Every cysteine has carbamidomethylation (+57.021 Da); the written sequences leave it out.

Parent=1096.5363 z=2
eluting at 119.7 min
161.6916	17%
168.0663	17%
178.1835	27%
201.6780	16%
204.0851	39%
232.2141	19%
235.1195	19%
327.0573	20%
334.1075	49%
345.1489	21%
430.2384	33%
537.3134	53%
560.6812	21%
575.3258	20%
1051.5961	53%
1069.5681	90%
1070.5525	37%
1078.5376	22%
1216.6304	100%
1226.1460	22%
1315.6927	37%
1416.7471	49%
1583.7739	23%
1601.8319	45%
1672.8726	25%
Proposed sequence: MSDVSAGGATVFPEVGASVWPK
Match confidence: fairly confident, 90%
Chemical formula: C98H150N24O31S
Monoisotopic mass: 2191.0620 Da
Explained intensity: 49%
Protein: Prolyl 4-hydroxylase subunit alpha-1 (P4HA1, P13674)
Residues: 457-478
Organism: Homo sapiens
Observed mass: 2191.058 Da
Cleavage: one end was not made by the enzyme
Residues whose order the peaks leave open: M1-D3, V4-S5, G7-A9, P13-V19, W20-K22
Interpreted peaks:
ion	m/z
y11	1216.63
y10	1069.57
y13	1416.75
b3	334.11
y16	1601.83
y12	1315.69
y3	430.24
y17	1672.87

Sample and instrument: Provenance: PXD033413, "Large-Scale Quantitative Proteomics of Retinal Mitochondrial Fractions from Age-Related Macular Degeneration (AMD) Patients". Sample species: Homo sapiens. The sample: material: retinal pigment epithelium, organelle-enriched fraction; clinical group: no AMD (Minnesota Grading System stage 1). The peptides result from digestion with trypsin. Instrument | Orbitrap Fusion Lumos.